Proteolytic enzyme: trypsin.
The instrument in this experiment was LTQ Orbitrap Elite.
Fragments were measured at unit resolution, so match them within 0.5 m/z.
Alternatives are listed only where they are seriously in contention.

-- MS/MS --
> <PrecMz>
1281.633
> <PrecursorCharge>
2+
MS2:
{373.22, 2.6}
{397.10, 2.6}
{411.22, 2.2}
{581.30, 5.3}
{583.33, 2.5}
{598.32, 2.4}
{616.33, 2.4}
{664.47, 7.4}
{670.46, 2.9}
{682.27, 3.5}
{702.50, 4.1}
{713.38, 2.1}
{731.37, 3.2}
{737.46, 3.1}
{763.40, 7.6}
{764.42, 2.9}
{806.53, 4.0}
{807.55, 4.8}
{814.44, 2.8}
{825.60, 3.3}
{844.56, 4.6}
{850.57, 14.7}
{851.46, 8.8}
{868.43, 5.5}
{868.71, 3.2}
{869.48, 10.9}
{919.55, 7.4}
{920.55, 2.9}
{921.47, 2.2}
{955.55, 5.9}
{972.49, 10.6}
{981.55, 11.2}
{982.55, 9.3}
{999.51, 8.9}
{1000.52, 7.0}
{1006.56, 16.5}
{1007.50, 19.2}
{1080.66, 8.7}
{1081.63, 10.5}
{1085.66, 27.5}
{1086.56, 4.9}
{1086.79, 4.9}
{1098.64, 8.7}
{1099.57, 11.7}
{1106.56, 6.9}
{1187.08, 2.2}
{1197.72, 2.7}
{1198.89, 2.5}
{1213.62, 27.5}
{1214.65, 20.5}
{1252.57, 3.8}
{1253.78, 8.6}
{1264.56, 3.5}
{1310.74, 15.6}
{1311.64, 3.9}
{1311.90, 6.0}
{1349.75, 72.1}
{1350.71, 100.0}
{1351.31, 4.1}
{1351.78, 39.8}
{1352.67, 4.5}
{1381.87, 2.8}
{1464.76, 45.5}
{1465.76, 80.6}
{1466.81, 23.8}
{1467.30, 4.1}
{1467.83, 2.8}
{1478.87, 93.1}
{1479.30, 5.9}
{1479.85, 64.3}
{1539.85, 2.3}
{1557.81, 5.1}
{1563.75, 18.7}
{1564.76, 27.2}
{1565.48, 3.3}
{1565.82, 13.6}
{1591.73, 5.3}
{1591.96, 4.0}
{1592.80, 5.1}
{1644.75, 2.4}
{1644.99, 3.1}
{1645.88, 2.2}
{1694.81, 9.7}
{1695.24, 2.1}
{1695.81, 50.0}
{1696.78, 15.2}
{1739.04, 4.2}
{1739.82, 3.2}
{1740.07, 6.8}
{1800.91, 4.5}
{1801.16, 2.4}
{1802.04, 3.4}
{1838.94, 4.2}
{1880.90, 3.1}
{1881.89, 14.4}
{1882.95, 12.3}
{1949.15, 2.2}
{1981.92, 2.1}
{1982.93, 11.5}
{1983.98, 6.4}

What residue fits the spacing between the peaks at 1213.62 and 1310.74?
Gap 97.12: proline (P), residue mass 97.05.

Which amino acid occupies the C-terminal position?
K, lysine.

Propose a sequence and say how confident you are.
LGPEALTWMVDPFVSGVFAGDPEK
Probability: 99%

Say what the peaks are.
{"y3": 373.22, "b6": 581.30, "y6-H2O": 598.32, "y6": 616.33, "b7-H2O": 664.47, "y7": 763.40, "y7 iso1": 764.42, "y8-H2O": 844.56, "b8-H2O": 850.57, "b8-H2O iso1": 851.46, "b8": 868.43, "y9": 919.55, "y9 iso1": 920.55, "b9-H2O": 981.55, "b9": 999.51, "b9 iso1": 1000.52, "y10": 1006.56, "b10-H2O": 1080.66, "b10-NH3": 1081.63, "b10": 1098.64, "b11": 1213.62, "b11 iso1": 1214.65, "b12": 1310.74, "b12 iso1": 1311.64, "y13": 1349.75, "y14": 1464.76, "y15": 1563.75, "y16": 1694.81, "y17": 1880.90, "y18": 1981.92}

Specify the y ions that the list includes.
y3, y6, y7, y9, y10, y13, y14, y15, y16, y17 and y18.

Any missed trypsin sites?
None.

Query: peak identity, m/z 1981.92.
m/z 1981.92 is labelled y18, which refers to the last 18 residues (TWMVDPFVSGVFAGDPEK), charge 1+.

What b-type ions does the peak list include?
b6, b8, b9, b10, b11 and b12.